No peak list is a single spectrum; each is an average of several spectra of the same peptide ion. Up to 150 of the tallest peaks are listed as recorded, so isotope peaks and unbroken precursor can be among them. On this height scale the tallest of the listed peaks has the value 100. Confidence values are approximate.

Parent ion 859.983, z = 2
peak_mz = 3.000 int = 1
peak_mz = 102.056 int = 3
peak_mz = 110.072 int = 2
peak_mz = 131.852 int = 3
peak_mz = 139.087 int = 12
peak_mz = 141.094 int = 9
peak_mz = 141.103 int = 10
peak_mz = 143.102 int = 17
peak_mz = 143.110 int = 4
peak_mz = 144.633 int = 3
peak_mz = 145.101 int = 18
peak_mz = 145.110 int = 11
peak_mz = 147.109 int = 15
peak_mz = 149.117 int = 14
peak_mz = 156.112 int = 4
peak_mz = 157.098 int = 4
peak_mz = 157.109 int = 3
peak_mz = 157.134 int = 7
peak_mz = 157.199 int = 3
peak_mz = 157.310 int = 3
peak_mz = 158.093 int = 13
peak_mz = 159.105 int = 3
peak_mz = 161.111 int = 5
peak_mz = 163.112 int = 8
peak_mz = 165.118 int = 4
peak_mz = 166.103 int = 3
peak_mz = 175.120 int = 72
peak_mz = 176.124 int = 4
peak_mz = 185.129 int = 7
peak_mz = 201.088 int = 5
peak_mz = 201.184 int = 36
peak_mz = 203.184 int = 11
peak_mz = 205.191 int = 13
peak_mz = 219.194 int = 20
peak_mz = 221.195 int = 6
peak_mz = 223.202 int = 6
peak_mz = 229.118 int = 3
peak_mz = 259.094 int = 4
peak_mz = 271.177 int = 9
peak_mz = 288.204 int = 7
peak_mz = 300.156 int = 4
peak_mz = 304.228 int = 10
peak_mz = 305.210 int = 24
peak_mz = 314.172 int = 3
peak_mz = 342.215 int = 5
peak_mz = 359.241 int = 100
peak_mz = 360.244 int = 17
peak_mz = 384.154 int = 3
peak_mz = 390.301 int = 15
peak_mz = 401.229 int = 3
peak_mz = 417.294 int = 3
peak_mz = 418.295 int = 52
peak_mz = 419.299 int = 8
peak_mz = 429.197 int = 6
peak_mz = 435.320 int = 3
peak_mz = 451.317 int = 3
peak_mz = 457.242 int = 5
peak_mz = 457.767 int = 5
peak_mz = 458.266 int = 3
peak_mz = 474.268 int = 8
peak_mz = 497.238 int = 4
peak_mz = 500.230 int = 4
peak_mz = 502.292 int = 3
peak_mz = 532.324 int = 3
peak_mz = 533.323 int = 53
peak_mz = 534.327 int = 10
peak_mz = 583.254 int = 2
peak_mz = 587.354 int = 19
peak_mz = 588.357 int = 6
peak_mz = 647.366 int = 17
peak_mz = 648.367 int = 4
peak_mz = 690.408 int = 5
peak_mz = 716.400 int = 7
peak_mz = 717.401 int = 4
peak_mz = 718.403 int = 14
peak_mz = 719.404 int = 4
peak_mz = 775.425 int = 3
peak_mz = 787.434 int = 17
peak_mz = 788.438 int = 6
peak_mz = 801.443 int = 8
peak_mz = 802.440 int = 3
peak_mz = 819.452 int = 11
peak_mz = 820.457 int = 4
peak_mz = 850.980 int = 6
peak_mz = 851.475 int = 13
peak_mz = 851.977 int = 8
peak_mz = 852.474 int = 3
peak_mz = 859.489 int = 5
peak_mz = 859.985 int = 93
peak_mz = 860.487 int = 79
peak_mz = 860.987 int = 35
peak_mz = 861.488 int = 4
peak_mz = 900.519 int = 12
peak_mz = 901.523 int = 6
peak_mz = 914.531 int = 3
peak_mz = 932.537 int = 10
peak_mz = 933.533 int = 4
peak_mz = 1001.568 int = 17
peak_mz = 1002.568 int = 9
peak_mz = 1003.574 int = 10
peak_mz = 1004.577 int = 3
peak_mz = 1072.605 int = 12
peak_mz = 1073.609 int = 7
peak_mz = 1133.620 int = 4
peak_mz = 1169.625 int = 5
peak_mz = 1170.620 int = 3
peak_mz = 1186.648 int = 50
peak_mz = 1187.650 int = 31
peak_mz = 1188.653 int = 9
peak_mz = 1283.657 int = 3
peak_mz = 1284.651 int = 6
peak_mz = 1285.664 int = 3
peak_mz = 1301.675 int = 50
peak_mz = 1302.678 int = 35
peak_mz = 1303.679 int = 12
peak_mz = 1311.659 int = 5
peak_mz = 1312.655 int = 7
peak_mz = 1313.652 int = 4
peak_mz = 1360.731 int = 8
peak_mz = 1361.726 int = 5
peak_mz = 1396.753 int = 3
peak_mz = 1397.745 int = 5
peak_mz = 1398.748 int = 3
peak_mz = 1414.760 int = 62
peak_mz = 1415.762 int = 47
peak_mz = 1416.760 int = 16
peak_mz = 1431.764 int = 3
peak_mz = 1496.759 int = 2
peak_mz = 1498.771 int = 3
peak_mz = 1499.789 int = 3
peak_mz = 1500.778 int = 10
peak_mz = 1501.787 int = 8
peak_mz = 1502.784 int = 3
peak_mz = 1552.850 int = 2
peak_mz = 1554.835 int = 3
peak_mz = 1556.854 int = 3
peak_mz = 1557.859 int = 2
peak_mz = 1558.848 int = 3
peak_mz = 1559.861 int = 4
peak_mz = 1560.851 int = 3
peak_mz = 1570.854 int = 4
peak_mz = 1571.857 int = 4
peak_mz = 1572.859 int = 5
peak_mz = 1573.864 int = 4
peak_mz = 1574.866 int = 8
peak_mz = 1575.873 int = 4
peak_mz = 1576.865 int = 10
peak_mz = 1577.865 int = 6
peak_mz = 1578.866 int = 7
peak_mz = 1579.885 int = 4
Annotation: 175.12 [y1] | 288.20 [y2] | 359.24 [y3] | 474.27 [y4] | 587.35 [y5] | 716.40 [y6] | 787.43 [y7] | 900.52 [y8] | 1001.57 [y9] | 1072.61 [y10] | 1186.65 [y11] | 1301.68 [y12] | 418.30 [b1] | 533.32 [b2] | 647.37 [b3] | 718.40 [b4] | 819.45 [b5] | 932.54 [b6] | 1003.57 [b7] | 1360.73 [b10] | 1431.76 [b11] | 157.11 [y1-H2O] | 158.09 [y1-NH3] | 271.18 [y2-NH3] | 342.22 [y3-NH3] | 457.24 [y4-NH3] | 1169.63 [y11-NH3] | 1283.66 [y12-H2O] | 1284.65 [y12-NH3] | 801.44 [b5-H2O] | 914.53 [b6-H2O] | 390.30 [a1] | 690.41 [a4] | 850.98 [prec-H2O^2+] | 851.48 [prec-NH3^2+] | 859.99 [prec^2+] | 157.13 [int(LA-CO)] | 185.13 [int(LA)] | 201.09 [int(AE)] | 229.12 [int(LD)] | 300.16 [int(LDA)] | 314.17 [int(LAE)] | 429.20 [int(AELD)] | 102.06 [immonium E] | 305.21 [intact tag] | 176.12 [y1 13C] | 360.24 [y3 13C] | 419.30 [b1 13C] | 534.33 [b2 13C] | 588.36 [y5 13C] | 648.37 [b3 13C] | 717.40 [y6 13C] | 719.40 [b4 13C] | 788.44 [y7 13C] | 802.44 [b5-H2O 13C] | 820.46 [b5 13C] | 851.98 [prec-NH3^2+ 13C] | 852.47 [prec-NH3^2+ 13C2] | 860.49 [prec^2+ 13C] | 860.99 [prec^2+ 13C2] | 861.49 [prec^2+ 13C3] | 901.52 [y8 13C] | 933.53 [b6 13C] | 1002.57 [y9 13C] | 1004.58 [b7 13C] | 1073.61 [y10 13C] | 1170.62 [y11-NH3 13C] | 1187.65 [y11 13C] | 1188.65 [y11 13C2] | 1285.66 [y12-NH3 13C] | 1302.68 [y12 13C] | 1303.68 [y12 13C2] | 1361.73 [b10 13C]
Top hit: [iTRAQ8plex]-IDNATLAELDALR 99%
Modified residues: an iTRAQ 8-plex tag on the N-terminus; Monoisotopic mass: 1717.9517 Da; Intensity explained: 66%; Cleavages seen: 12 of 12; Protein: Gamma-glutamylcyclotransferase family protein YtfP (ytfP, P0AE48); Species: Escherichia coli

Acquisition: The specimen is from Escherichia coli. Fragmentation method: HCD.